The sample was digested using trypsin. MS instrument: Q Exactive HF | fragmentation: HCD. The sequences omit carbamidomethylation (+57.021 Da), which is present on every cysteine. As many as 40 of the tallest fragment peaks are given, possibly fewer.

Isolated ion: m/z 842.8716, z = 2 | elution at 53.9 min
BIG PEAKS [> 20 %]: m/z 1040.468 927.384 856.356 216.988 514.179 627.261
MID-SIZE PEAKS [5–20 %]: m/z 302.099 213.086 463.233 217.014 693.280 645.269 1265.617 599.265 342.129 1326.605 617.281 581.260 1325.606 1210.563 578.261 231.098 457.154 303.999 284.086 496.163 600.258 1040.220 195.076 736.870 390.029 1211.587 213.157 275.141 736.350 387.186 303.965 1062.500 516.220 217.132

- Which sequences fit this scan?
  ETEDGIIAYDDCGVK (0.99)

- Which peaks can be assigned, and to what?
  463.233 is y4, 578.261 is y5 +D, 693.280 is y6 +D, 856.356 is y7 +Y, 927.384 is y8 +A, 1040.468 is y9 +I, 1210.563 is y11 +GI, 1325.606 is y12 +D, 231.098 is b2 +ET, 645.269 is b6, 213.086 is b2-H2O, 342.129 is b3-H2O, 457.154 is b4-H2O, 514.179 is b5-H2O, 627.261 is b6-H2O, 617.281 is a6, 284.086 is EDG-H2O internal, 302.099 is EDG internal, 1326.605 is y12 M+1

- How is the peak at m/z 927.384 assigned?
  Ion: y8. m/z: 927.384. Corresponds to the last 8 residues (AYDDCGVK), charge 1+.